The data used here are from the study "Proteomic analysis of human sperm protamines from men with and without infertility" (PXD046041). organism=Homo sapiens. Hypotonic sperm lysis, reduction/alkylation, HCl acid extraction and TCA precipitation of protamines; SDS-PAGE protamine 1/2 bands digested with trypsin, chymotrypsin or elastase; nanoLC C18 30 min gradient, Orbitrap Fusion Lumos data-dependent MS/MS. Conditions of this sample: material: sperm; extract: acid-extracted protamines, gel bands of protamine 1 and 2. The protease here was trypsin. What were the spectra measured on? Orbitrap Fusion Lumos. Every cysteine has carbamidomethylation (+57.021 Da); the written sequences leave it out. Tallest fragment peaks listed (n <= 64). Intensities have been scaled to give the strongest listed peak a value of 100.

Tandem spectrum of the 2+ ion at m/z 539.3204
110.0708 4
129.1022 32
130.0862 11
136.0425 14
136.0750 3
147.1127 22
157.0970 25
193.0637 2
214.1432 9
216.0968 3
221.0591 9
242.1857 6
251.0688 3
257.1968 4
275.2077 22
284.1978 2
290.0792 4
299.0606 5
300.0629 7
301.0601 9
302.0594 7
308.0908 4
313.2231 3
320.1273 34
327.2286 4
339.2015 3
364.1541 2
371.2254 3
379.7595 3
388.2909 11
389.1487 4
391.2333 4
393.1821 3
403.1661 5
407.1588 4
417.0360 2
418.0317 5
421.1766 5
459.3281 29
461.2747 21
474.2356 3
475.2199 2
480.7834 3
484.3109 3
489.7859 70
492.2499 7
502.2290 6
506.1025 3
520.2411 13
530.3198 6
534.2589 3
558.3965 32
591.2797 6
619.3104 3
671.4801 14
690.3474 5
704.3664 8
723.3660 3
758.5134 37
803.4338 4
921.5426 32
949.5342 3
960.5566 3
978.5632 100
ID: VGM(diox)SLVALKK
Certainty: 0.90
Calculated mass: 1076.6264 Da
Mass error: -0.1 ppm
Matched intensity: 83%
Cleavages seen: 9 of 9
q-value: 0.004
Peak assignments:
129.1022 → a2
130.0862 → y1-NH3
147.1127 → y1
157.0970 → b2
193.0637 → int GM(diox)-CO
221.0591 → int GM(diox)
242.1857 → int LK
251.0688 → int M(diox)S
257.1968 → y2-H2O
275.2077 → y2
284.1978 → int LVA
290.0792 → int GM(diox)S-H2O
308.0908 → int GM(diox)S
313.2231 → int ALK
320.1273 → b3
364.1541 → int M(diox)SL
371.2254 → int SLVA
379.7595 → y7++
388.2909 → y3
389.1487 → b4-H2O
407.1588 → b4
421.1766 → int GM(diox)SL
459.3281 → y4
461.2747 → y8++
480.7834 → y9-H2O++
489.7859 → y9++
492.2499 → a5
502.2290 → b5-H2O
520.2411 → b5
530.3198 → precursor-H2O++
558.3965 → y5
619.3104 → b6
671.4801 → y6
690.3474 → b7
758.5134 → y7
803.4338 → b8
921.5426 → y8
960.5566 → y9-H2O
978.5632 → y9